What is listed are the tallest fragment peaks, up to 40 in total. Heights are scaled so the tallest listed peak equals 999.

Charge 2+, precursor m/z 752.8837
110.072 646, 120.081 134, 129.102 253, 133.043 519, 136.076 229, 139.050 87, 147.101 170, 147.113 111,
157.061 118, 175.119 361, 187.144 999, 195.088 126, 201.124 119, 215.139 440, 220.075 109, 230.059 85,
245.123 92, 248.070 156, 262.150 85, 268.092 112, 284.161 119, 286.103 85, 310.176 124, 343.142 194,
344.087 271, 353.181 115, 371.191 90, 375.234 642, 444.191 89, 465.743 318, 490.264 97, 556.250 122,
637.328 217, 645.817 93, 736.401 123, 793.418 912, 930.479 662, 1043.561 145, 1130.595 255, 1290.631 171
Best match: TLC[+57.0215]SLHGVFDLSR, 99%
PTMs: carbamidomethylation on C3
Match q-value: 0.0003
Protein: Tenascin-X (TNXB, P22105)
Neutral mass: 1503.753 Da
Order not fixed by the main ion series: T1-L2
Assigned peaks:
110.072  immonium H
120.081  immonium F
133.043  immonium C(cam)
175.119  y1
187.144  a2
195.088  int(HG)
201.124  int(SL)
215.139  b2
220.075  int(C[+57.0215]S-CO)
230.059  int(C[+57.0215]S-H2O)
245.123  y2-NH3
248.070  int(C[+57.0215]S)
262.150  y2
375.234  y3
444.191  b4-H2O
465.743  y8++
490.264  y4
637.328  y5
645.817  y11++
736.401  y6
793.418  y7
930.479  y8
1043.561  y9
1130.595  y10
1290.631  y11

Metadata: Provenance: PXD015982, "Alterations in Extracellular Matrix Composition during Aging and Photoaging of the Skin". Species of origin: Homo sapiens. Conditions of this sample: material: skin, inner arm (sun-protected). The digestion used trypsin. Spectra from LTQ Orbitrap Velos.